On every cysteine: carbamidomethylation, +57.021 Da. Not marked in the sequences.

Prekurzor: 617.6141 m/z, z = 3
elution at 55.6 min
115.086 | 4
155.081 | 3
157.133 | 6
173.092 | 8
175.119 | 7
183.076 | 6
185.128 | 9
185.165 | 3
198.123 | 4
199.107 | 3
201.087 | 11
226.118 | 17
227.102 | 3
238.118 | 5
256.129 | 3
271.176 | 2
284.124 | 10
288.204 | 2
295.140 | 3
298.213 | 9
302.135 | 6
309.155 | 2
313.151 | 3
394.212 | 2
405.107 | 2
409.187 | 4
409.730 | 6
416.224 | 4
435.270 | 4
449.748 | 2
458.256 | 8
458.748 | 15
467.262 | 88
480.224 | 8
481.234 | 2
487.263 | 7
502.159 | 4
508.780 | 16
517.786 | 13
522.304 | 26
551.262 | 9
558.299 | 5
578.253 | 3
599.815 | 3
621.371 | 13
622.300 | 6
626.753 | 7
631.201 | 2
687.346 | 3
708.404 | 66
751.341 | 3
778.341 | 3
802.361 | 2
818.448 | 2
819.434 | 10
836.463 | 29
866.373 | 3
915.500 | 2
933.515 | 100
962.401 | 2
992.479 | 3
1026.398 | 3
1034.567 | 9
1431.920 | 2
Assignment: ALLVSDPECDEAAASM[Oxidation]R - 90%
Mods: oxidation on M16
Calculated monoisotopic mass: 1849.8186 Da
Error: +1.0 ppm
Matched intensity: 15%
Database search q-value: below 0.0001
From protein: Rhoptry metalloprotease toxolysin TLN1 (TLN1, S8G9G0)
Protein positions: 93-109
Protein's organism: Toxoplasma gondii
Precursor neutral mass: 1849.820 Da
Labelled peaks: 157.133: a2+ | 175.119: y1+ | 185.128: b2+ | 298.213: b3+ | 409.187: y3+ | 416.224: y4-CH4SO+ | 480.224: y4+ | 487.263: y5-CH4SO+ | 551.262: y5+ | 558.299: y6-CH4SO+ | 622.300: y6+ | 626.753: y11++ | 687.346: y7-CH4SO+ | 751.341: y7+ | 866.373: y8+ | 962.401: y9-CH4SO+ | 1026.398: y9+
Apparently also in the isolation window: EATPQSVSFLR (2+, m/z 617.82): 201.087: b2+ | 288.204: y2+ | 302.135: b3+ | 435.270: y3+ | 522.304: y4+ | 621.371: y5+ | 708.404: y6+ | 836.463: y7+ | 933.515: y8+ | 1034.567: y9+

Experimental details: Sample from Toxoplasma gondii ME49. Enzymatic digestion was performed using trypsin. MS used: Orbitrap Eclipse.